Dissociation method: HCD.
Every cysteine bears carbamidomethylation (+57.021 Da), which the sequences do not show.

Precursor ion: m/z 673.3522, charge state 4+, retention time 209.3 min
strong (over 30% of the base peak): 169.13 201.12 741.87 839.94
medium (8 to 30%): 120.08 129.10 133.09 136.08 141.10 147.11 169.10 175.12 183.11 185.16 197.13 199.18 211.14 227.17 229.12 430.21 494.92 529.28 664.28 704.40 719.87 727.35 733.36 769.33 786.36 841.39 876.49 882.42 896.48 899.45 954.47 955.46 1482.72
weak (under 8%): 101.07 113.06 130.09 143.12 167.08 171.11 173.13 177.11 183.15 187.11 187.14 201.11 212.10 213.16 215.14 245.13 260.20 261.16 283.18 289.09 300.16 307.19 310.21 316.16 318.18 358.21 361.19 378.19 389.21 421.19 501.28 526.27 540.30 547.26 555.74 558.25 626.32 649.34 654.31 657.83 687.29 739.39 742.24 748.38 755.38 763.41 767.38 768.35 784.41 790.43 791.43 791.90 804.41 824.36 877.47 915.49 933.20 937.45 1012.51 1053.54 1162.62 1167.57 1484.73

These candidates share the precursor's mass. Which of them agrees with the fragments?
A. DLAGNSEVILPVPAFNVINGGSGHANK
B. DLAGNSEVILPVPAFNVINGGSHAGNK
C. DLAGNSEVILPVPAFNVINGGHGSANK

Best fit: B

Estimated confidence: near certain, 99%
Annotated peaks:
| m/z | ion |
|---|---|
| 120.08 | imm. F |
| 129.10 | y(1)-H2O |
| 130.09 | y(1)-NH3 |
| 141.10 | internal-PA-CO |
| 147.11 | y(1) |
| 169.10 | internal-PA |
| 169.13 | internal-PV-CO |
| 183.15 | internal-LP-CO |
| 185.16 | internal-VI-CO |
| 197.13 | internal-PV |
| 199.18 | internal-IL-CO |
| 201.12 | a(2) |
| 211.14 | internal-LP |
| 213.16 | internal-VI |
| 227.17 | internal-IL |
| 229.12 | b(2) |
| 261.16 | y(2) |
| 300.16 | b(3) |
| 310.21 | internal-LPV |
| 316.16 | internal-PAF |
| 318.18 | y(3) |
| 361.19 | internal-FNV |
| 389.21 | y(4) |
| 421.19 | y(9)^2 |
| 430.21 | internal-PAFN |
| 494.92 | y(15)^3 |
| 526.27 | y(5) |
| 529.28 | internal-PAFNV |
| 558.25 | b(6) |
| 657.83 | y(13)^2 |
| 687.29 | b(7) |
| 727.35 | y(8) |
| 733.36 | y(15)-NH3^2 |
| 741.87 | y(15)^2 |
| 768.35 | b(8)-H2O |
| 769.33 | b(8)-NH3 |
| 786.36 | b(8) |
| 824.36 | y(9)-NH3 |
| 839.94 | y(17)^2 |
| 841.39 | y(9) |
| 882.42 | b(9)-NH3 |
| 896.48 | y(18)^2 |
| 899.45 | b(9) |
| 937.45 | y(10)-NH3 |
| 954.47 | y(10) |
| 1053.54 | y(11) |
| 1167.57 | y(12) |
| 1482.72 | y(15) |